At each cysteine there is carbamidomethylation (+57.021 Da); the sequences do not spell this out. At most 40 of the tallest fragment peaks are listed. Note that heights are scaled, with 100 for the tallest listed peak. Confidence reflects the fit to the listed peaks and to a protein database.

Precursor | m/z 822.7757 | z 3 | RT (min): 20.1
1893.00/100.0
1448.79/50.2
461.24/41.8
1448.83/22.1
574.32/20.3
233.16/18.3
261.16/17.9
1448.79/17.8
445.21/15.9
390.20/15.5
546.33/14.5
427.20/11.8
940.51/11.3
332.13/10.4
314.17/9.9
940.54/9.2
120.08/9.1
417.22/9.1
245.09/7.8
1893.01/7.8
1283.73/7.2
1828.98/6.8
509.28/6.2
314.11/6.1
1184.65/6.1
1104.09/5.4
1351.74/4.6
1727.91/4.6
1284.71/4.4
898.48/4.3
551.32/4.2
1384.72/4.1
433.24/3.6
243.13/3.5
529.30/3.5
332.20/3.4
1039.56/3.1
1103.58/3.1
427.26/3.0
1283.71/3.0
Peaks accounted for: imm(F) 120.08, a2 233.16, int(LE) 243.13, int(PM[Oxidation]) 245.09, b2 261.16, int(PM[Oxidation]S-H2O) 314.11, int(LEA) 314.17, int(PM[Oxidation]S) 332.13, b3 390.20, a4 433.24, int(IPM[Oxidation]S) 445.21, b4 461.24, y4 509.28, a5 546.33, int(PPEVK) 551.32, b5 574.32, y7 898.48, y19++ 1103.58, y11 1351.74, y12 1448.79, y16-CH4SO 1828.98, y16 1893.00
Likeliest peptide: FLEAIPM[Oxidation]SIPPEVKFNKPFVF
How sure: 0.90
Also possible: nothing close
PTMs: oxidation on M7; Calculated monoisotopic mass: 2465.3069 Da; Precursor error: -0.7 ppm; Bond coverage: 8 of 20; Protein: Alpha-1-antitrypsin (SERPINA1, P01009); Location: 376-396; Organism: Homo sapiens; Precursor neutral mass: 2465.305 Da; Order not fixed by the main ion series: F1-L2, P6-I9, P11-K14, F15-K17, P18-F21

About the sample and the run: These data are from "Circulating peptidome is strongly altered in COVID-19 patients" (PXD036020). The sample was prepared from Homo sapiens. Experimental condition: material: citrate plasma; extract: peptides (anion exchange enrichment, C18 SPE); clinical group: SARS-CoV-2 negative control. The samples were not digested with a protease. Recorded on Q Exactive Plus.